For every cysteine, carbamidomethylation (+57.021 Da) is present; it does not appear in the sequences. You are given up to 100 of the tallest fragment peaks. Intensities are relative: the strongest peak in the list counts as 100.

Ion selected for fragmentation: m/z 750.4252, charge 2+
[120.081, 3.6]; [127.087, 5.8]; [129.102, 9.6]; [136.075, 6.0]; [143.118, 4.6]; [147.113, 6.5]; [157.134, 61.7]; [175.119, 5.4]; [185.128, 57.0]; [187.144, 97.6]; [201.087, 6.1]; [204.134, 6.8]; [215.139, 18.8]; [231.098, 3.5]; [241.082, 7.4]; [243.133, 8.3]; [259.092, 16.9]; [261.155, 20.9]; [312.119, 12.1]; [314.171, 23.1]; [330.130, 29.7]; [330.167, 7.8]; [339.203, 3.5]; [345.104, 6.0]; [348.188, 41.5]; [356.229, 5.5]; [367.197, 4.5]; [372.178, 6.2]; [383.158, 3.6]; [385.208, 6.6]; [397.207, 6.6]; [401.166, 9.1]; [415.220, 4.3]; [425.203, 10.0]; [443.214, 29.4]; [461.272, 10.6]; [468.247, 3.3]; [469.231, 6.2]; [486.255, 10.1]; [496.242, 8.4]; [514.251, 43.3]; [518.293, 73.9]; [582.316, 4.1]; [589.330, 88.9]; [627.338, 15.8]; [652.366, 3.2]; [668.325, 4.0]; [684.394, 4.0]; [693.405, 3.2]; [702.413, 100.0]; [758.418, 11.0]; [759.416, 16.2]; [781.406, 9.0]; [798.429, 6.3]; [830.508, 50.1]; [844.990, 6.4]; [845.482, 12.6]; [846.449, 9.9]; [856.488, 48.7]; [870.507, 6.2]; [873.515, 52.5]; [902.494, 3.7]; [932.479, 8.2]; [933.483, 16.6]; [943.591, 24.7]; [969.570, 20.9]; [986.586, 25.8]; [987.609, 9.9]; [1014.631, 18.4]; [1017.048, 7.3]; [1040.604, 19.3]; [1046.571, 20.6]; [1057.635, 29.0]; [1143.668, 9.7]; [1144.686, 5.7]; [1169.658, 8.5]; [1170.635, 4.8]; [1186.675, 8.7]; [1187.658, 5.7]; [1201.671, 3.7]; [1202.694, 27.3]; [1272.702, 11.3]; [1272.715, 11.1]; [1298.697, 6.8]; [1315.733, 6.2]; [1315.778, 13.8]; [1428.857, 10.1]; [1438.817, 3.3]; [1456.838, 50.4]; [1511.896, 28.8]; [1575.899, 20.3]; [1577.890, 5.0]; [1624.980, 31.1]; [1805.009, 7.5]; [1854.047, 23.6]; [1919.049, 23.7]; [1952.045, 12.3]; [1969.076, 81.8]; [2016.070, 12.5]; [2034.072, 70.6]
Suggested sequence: ALEEAIK[+43.0058]LAGLSGGK
Estimated confidence: probable, 90%
Modifications: carbamylation on K7; Molecular formula: C65H114N18O22; Theoretical neutral mass: 1498.8355 Da; Intensity explained: 51%; Cleavages seen: 13 of 14; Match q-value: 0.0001; Organism: Pseudomonas aeruginosa; Observed mass: 1498.836 Da
Assignments: 129.102 = y(1)-18; 147.113 = y(1); 157.134 = a(2); 185.128 = b(2); 201.087 = internal EA; 204.134 = y(2); 215.139 = internal LE-28; 231.098 = internal EE-28; 241.082 = internal EE-18; 243.133 = internal LE; 259.092 = internal EE; 261.155 = y(3); 312.119 = internal EEA-18; 314.171 = b(3); 330.130 = internal EEA; 348.188 = y(4); 356.229 = internal AIK[+43.0058]; 372.178 = internal LEE; 415.220 = a(4); 425.203 = b(4)-18; 443.214 = b(4); 461.272 = y(5); 486.255 = a(5); 496.242 = b(5)-18; 514.251 = b(5); 518.293 = y(6); 589.330 = y(7); 627.338 = b(6); 702.413 = y(8); 781.406 = b(7)-17; 798.429 = b(7); 856.488 = y(9)-17; 873.515 = y(9); 969.570 = y(10)-17; 1040.604 = y(11)-17; 1057.635 = y(11); 1169.658 = y(12)-17; 1186.675 = y(12); 1298.697 = y(13)-17; 1315.733 = y(13)

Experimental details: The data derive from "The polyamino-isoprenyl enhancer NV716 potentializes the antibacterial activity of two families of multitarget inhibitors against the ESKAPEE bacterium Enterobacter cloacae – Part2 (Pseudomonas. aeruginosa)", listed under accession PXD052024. Taxon: Pseudomonas aeruginosa BWHPSA046. The proteins were cleaved with trypsin. Which instrument? Q Exactive Plus. Fragment m/z values are singly charged equivalents where a charge could be assigned, and as recorded otherwise.